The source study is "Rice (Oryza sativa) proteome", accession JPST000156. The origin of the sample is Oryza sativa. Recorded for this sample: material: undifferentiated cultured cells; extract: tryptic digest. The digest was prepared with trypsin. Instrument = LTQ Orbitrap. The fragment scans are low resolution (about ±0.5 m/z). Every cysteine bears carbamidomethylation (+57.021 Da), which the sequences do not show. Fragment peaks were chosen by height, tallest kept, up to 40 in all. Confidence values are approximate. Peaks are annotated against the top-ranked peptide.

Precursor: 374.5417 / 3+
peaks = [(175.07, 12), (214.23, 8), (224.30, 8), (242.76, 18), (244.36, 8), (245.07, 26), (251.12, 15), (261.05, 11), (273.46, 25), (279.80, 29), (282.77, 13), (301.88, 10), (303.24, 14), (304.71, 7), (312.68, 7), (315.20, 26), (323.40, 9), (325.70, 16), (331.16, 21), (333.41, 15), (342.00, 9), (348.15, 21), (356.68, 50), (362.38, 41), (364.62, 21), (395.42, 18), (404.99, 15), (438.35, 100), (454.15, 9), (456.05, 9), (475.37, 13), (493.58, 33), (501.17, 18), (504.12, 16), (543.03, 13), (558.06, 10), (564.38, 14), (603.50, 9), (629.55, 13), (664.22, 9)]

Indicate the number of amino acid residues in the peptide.
10 residues.

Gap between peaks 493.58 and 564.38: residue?
The gap comes to 70.80. The residue that fits is alanine (A), residue mass 71.04.

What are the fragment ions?
y2+ +PK (244.36), y4+ +WA (501.17), y5++ +G (279.80), y6+ +A (629.55), b4+ (493.58), b5+ +A (564.38), b5++ (282.77), b3-H2O+ (362.38), b4-H2O+ (475.37), b7-H2O++ (395.42), y3+ or y6++ (315.20)

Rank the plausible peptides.
EHLIAGWAPK
Reliability: 0.99